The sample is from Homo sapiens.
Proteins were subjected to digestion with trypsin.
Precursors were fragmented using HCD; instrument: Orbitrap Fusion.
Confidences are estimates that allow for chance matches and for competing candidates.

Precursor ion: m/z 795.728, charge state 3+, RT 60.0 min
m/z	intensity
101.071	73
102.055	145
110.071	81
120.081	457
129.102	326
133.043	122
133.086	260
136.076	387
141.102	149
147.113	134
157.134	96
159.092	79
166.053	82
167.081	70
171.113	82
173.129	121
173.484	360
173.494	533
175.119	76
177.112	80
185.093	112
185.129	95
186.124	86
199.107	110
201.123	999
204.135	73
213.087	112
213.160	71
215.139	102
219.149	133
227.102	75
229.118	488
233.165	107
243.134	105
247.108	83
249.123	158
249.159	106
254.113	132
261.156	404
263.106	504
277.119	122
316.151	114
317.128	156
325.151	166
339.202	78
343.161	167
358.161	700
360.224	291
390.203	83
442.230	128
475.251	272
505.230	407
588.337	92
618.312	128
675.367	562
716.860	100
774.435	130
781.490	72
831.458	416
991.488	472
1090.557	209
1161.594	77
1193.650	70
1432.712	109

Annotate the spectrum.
{"y(1)+ +K": 147.113, "y(2)+ +G": 204.135, "y(3)+ +G": 261.156, "y(4)+ +V": 360.224, "y(5)+ +D": 475.251, "y(6)+ +L": 588.337, "y(7)+ +S": 675.367, "y(8)+ +V": 774.435, "y(9)+ +G": 831.458, "y(10)+ +C[+57.0215]": 991.488, "y(11)+ +V": 1090.557, "y(12)+ +A": 1161.594, "y(15)+ +PSS": 1432.712, "y(15)++": 716.860, "b(2)+ +DI": 229.118, "b(3)+ +E": 358.161, "b(4)+ +F": 505.230, "b(5)+ +I": 618.312, "y(1)-H2O+": 129.102, "y(2)-H2O+": 186.124, "a(2)+": 201.123, "int PS-H2O": 167.081, "int AV": 171.113, "int PS": 185.093, "int IE-CO": 215.139, "int IE": 243.134, "int EF-CO": 249.123, "int EF": 277.119, "int SLD": 316.151, "int VC[+57.0215]G": 317.128, "int APSS": 343.161, "int IEF": 390.203, "int PSSAV": 442.230, "immonium E": 102.055, "immonium F": 120.081, "immonium C(cam)": 133.043, "immonium Y": 136.076}

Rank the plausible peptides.
DIEFIYTAPSSAVC[+57.0215]GVSLDVGGK
Match confidence: 99%

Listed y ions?
y1, y2, y3, y4, y5, y6, y7, y8, y9, y10, y11, y12 and y15.

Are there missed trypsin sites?
Missed sites: 0.

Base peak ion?
m/z 201.123 is identified as a(2)+, representing the first 2 residues (DI), charge 1+, minus CO.